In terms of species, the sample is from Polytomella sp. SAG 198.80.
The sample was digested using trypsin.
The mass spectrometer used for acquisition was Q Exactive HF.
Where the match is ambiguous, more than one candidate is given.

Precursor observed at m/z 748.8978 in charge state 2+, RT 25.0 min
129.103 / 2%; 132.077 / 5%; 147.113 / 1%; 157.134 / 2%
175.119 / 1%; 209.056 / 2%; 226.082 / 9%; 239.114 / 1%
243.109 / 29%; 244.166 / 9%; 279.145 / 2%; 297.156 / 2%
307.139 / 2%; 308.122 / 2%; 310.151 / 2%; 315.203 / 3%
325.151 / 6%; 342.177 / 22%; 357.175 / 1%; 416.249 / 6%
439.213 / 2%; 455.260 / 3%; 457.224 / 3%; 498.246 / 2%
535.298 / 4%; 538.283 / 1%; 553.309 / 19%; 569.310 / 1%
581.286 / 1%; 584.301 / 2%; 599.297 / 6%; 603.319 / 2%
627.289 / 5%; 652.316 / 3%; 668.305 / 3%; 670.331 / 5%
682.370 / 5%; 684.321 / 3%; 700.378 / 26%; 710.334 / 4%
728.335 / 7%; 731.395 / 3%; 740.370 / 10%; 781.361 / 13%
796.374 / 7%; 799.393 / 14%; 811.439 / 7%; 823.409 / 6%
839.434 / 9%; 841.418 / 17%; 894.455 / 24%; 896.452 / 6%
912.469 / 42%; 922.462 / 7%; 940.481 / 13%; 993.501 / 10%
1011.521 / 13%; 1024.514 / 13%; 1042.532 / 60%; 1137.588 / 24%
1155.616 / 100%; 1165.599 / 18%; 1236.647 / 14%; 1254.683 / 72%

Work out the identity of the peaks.
147.113 y1
244.166 y2
315.203 y3
416.249 y4
553.309 y5
700.378 y6
1042.532 y9
1155.616 y10
1254.683 y11
243.109 b2
342.177 b3
455.260 b4
584.301 b5
129.103 y1-H2O
535.298 y5-H2O
682.370 y6-H2O
1024.514 y9-H2O
569.310 y10-H2O 2+
226.082 b2-NH3
325.151 b3-NH3
239.114 internal HT
310.151 internal HTA
357.175 internal LEN
498.246 internal NVFH

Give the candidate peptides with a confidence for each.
{"NQVLENVFHTAPK": "99%"}

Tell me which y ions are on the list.
y1, y2, y3, y4, y5, y6, y9, y10 and y11.

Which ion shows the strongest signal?
The peak at m/z 1155.616 is assigned to y10, which represents the last 10 residues (LENVFHTAPK), charge 1+.